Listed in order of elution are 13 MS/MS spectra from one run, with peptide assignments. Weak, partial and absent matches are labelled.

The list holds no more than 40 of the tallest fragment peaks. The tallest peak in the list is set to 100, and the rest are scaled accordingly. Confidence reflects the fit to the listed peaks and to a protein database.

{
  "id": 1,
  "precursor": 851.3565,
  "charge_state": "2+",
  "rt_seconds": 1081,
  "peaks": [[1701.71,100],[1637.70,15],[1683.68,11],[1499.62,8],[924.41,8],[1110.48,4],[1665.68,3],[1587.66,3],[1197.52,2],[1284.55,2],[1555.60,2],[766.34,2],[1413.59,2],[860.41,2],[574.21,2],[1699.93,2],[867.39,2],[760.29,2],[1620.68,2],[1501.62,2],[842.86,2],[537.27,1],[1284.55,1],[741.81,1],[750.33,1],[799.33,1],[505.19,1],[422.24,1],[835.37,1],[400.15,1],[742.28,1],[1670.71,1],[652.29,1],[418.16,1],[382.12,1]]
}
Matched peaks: b4-H2O (400.15); b4 (418.16); y3 (422.24); b5 (505.19); y4 (537.27); b6-H2O (574.21); y5 (652.29); y13-NH3++ (741.81); y13++ (750.33); b7-H2O (760.29); y6 (766.34); y8-CH4SO (860.41); y7 (867.39); y8 (924.41); y9 (1110.48); y10 (1197.52); y11 (1284.55); y13 (1499.62); b14 (1555.60); prec (1701.71)
Plausible peptides:
  N[Deamidated]SSQSSWGTNDDM[Oxidation]KK [weak, 50%]
  NSSQ[Deamidated]SSWGTNDDM[Oxidation]KK [weak, 45%]
Same sequence; the site is what is uncertain.

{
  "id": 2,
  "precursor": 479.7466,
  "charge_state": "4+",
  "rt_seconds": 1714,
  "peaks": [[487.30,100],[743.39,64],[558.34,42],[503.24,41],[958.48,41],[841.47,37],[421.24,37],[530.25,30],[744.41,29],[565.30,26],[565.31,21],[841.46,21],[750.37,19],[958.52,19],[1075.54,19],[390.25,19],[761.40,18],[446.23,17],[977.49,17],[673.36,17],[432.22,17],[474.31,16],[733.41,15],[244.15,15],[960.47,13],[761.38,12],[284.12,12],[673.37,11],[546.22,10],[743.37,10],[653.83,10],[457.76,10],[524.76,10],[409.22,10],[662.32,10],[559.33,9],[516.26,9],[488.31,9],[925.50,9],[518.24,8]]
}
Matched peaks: none made
Plausible peptides: none found

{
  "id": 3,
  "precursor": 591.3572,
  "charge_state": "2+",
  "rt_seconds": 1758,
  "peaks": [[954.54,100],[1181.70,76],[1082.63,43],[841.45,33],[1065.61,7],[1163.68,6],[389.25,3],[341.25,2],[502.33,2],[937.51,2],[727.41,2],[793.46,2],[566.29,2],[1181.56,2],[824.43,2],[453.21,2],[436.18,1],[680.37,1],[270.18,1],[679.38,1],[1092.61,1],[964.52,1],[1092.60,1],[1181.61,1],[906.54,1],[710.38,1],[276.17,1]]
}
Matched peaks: y2 (276.17); b3 (341.25); y3 (389.25); internal ID[Dehydrated]NQ (453.21); y4 (502.33); b6 (680.37); y6-NH3 (727.41); b7 (793.46); y7-NH3 (824.43); y7 (841.45); b8 (906.54); y8-NH3 (937.51); y8 (954.54); y9-NH3 (1065.61); y9 (1082.63); prec (1181.70)
Plausible peptides:
  VKID[Dehydrated]NQIITR [strong, 90%]
Monoisotopic mass: 1180.6928 Da | Stretches of unproven order: D4-Q6, T9-R10

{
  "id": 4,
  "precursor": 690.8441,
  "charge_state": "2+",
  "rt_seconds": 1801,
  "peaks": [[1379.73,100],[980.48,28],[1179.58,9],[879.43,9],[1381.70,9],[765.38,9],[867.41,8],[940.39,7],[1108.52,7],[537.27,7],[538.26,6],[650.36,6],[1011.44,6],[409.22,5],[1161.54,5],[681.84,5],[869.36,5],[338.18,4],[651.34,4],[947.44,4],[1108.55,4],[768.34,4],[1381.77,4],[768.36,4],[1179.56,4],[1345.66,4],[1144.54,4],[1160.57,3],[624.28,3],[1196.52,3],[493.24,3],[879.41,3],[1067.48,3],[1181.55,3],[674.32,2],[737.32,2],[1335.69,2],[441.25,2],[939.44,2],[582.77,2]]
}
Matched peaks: y2 (338.18); y3 (409.22); y4 (537.27); y5 (650.36); prec-NH3++ (681.84); y6 (765.38); y7 (879.43); y8 (980.48); y9 (1108.55); y10 (1179.58)
Plausible peptides:
  SLAQTNN[Deamidated]IQAYR as its M+1 isotope [moderate, 80%]

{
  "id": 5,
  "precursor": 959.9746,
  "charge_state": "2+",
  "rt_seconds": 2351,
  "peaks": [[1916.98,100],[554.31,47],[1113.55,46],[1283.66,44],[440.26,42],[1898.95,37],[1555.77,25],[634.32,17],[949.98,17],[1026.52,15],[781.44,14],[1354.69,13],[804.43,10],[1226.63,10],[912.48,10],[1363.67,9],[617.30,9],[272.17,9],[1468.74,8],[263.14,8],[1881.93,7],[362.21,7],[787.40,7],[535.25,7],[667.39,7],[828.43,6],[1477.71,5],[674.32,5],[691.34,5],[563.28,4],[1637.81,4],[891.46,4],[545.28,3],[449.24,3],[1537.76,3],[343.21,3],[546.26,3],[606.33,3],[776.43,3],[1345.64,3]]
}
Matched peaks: b2 (263.14); y2 (272.17); y3 (343.21); b3 (362.21); y4 (440.26); b4 (449.24); b5-H2O (545.28); b5-NH3 (546.26); y5 (554.31); b5 (563.28); a6 (606.33); b6-NH3 (617.30); b6 (634.32); y6 (667.39); b7-NH3 (674.32); b7 (691.34); a8 (776.43); b8-NH3 (787.40); b8 (804.43); b9 (891.46); y16-H2O (1637.81)
Plausible peptides:
  VYVSNAGLSNMN[Deamidated]INPAPR as its M+1 isotope [moderate, 75%]
  VYVSNAGLSN[Deamidated]MN[Deamidated]INPAPR [very weak, 10%]

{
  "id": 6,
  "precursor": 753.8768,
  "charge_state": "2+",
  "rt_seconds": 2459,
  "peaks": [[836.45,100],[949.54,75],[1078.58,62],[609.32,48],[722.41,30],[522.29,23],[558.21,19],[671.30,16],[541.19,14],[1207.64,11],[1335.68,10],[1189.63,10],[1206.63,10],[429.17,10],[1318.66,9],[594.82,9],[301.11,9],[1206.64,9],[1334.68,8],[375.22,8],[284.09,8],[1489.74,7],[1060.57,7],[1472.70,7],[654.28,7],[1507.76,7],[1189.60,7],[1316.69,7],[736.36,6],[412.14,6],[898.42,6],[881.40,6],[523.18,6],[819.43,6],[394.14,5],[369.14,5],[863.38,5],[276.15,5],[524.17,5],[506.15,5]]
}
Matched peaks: y2 (276.15); b3-NH3 (284.09); b3 (301.11); y3 (375.22); b4-NH3 (412.14); b4 (429.17); y4 (522.29); b5-NH3 (541.19); b5 (558.21); y10-H2O++ (594.82); y5 (609.32); b6-NH3 (654.28); b6 (671.30); y6 (722.41); y7-NH3 (819.43); y7 (836.45); b8-NH3 (881.40); b8 (898.42); y8 (949.54); y9-H2O (1060.57); y9 (1078.58); y10-NH3 (1189.60); y10 (1206.64); y10 M+1 (1207.64); y11-NH3 (1318.66); y11 (1335.68)
Plausible peptides:
  GNQ[Deamidated]QEINLSFVEK [moderate, 75%]
  GN[Deamidated]QQEINLSFVEK [very weak, 20%]
Same sequence; the site is what is uncertain.

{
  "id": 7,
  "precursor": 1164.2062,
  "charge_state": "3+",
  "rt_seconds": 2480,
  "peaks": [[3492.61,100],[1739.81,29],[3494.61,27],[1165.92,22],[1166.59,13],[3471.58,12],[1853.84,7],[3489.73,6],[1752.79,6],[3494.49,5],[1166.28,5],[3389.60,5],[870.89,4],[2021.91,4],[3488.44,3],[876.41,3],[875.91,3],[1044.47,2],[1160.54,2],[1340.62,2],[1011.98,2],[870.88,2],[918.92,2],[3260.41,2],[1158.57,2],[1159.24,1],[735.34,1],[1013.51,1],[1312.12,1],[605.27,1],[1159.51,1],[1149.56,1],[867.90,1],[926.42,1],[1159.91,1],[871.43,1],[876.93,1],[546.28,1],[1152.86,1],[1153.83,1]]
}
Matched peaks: y4 (546.28); b11-NH3++ (605.27); b16++ (875.91); b16++ M+1 (876.41); y16-NH3++ (918.92); b12 (1340.62); y15 (1739.81); y16 (1853.84)
Plausible peptides:
  AWM[Oxidation]THNLGADINQPANPPTQATTGNYYQWGR as its M+1 isotope [very weak, 15%]
  AWM[Oxidation]THNLGADINQPANPPTQATTGN[Deamidated]YYQWGR [very weak, 15%]
  AWM[Oxidation]THNLGADINQ[Deamidated]PANPPTQATTGNYYQWGR [very weak, 10%]
  AWM[Oxidation]THNLGADINQPAN[Deamidated]PPTQATTGNYYQWGR [very weak, 10%]

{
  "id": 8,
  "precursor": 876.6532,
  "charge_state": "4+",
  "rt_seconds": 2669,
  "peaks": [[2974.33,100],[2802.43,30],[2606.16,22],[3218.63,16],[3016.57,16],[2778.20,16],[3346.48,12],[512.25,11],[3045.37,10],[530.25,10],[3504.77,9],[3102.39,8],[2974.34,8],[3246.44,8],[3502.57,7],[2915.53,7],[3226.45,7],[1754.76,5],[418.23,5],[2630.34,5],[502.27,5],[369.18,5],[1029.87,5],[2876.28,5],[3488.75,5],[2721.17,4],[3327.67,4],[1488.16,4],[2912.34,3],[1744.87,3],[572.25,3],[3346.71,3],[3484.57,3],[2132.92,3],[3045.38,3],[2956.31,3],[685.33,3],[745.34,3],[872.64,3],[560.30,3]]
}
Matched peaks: internal PVGD (369.18); a7 (502.27); b7-H2O (512.25); b7 (530.25); y4 (560.30); y22 (2606.16); y23 (2721.17); y24 (2778.20); y26-H2O (2956.31); y26 (2974.33); y27 (3045.37); y28 (3102.39); y30 (3246.44)
Plausible peptides:
  GVTGSGAPVGDPFDIDYVAHEM[Oxidation]GHQ[Deamidated]FGANHTFR [weak, 40%]
  GVTGSGAPVGDPFDIDYVAHEM[Oxidation]GHQFGAN[Deamidated]HTFR [very weak, 35%]
Same sequence; the site is what is uncertain.

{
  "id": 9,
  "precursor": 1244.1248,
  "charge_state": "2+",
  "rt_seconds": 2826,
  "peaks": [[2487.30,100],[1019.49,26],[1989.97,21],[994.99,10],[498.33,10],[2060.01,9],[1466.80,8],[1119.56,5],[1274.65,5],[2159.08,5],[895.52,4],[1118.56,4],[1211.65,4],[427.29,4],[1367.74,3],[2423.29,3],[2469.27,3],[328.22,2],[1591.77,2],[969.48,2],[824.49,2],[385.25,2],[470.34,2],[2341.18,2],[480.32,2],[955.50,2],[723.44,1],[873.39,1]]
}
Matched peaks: b3 (328.22); b4 (427.29); a5 (470.34); b5-H2O (480.32); b5 (498.33); b7 (723.44); b8 (824.49); b9 (895.52); y18++ (994.99); y9 (1119.56); b12 (1211.65); b14 (1367.74); b15 (1466.80); y14 (1591.77); y19 (2060.01); y20 (2159.08)
Plausible peptides:
  TLIVAPQTAGC[Carbamidomethyl]VGVVPM[Oxidation]Q[Deamidated]C[Carbamidomethyl]LQVK as its M+1 isotope [strong, 90%]
Monoisotopic mass: 2485.2743 Da | Stretches of unproven order: T1-I3, P6-Q7, G10-V12, G13-V14, P16-K23

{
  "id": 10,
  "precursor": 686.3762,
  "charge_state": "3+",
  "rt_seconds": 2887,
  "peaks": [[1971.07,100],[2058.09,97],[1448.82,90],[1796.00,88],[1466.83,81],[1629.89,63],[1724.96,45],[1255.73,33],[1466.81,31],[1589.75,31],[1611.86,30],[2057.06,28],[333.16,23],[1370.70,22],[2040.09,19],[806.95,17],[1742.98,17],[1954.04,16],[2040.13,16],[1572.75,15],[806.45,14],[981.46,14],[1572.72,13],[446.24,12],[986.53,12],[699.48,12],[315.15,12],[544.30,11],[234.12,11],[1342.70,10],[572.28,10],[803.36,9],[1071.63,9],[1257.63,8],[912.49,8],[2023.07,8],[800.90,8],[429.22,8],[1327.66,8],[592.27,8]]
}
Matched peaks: none made
Plausible peptides: not identified

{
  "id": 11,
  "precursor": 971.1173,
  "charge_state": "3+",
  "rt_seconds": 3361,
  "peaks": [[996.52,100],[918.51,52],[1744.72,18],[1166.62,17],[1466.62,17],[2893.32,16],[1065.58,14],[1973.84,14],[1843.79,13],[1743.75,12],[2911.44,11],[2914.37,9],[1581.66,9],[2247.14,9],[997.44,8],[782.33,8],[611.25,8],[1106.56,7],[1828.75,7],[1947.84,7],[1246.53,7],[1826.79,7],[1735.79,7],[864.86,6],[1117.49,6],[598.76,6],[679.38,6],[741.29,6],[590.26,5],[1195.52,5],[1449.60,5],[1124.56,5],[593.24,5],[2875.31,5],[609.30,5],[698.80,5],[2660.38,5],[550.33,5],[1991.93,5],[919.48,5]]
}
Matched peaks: y5 (609.30); b14-H2O++ (782.33); y8 (918.51); y9 (1065.58); y10 (1166.62); b10 (1195.52); b13-NH3 (1449.60); b13 (1466.62); b14 (1581.66); b15 (1744.72); b16-NH3 (1828.75)
Plausible peptides:
  KNNGVC[Carbamidomethyl]IM[Oxidation]DFAEAN[Deamidated]YTFPVINSNFK as its M+1 isotope [moderate, 70%]

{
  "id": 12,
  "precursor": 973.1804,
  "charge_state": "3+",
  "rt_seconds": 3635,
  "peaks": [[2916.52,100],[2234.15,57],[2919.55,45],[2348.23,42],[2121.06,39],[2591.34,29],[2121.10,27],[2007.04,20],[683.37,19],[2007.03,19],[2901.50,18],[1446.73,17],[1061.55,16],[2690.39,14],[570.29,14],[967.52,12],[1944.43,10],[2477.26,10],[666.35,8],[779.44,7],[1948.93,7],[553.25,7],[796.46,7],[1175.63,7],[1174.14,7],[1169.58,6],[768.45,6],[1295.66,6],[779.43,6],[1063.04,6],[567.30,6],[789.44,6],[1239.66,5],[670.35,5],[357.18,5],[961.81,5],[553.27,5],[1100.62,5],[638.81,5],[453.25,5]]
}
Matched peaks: b5-NH3 (553.27); b5 (570.29); b6-NH3 (666.35); b6 (683.37); b7-NH3 (779.43); y7 (789.44); b7 (796.46); b9 (967.52); y21++ (1174.14); y23++ (1295.66); y13 (1446.73); y18 (2007.04); y19 (2121.10); y20 (2234.15); prec (2916.52)
Plausible peptides:
  LNVNELINGNYLISLDLDNGQKVTEK as its M+1 isotope [moderate, 65%]
  LNVNELIN[Deamidated]GNYLISLDLDNGQKVTEK [very weak, 20%]

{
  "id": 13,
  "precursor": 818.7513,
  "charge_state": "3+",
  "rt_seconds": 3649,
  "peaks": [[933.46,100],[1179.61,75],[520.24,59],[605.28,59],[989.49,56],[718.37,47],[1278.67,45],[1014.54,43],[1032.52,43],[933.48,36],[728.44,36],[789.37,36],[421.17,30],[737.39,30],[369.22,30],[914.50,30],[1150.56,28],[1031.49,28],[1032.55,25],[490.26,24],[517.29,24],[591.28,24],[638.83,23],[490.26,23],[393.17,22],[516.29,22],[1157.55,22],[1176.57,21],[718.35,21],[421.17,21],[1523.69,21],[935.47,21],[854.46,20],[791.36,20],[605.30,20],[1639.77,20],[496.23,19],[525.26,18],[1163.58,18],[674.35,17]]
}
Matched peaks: b4 (421.17); y6 (490.26); b5 (520.24); b6 (591.28); y7 (605.28); y8 (718.37); y10 (933.46); y11 (1032.52); b12-H2O (1157.55); y12 (1179.61); y13 (1278.67)
Plausible peptides:
  DAAYVAAQNGTIVFVNTLDGSAAGK as its M+1 isotope [moderate, 70%]
  DAAYVAAQ[Deamidated]NGTIVFVNTLDGSAAGK [very weak, 15%]
A deamidated peptide is hard to tell from a heavier isotope of the unmodified one.

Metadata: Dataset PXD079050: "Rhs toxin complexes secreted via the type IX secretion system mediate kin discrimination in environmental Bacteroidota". Source species: Chryseobacterium nematophagum. The sample: material: culture supernatant (secreted proteins); genotype: wild type; time: overnight culture; extract: TCA precipitation. Protein cleavage by trypsin. MS/MS acquired on timsTOF HT.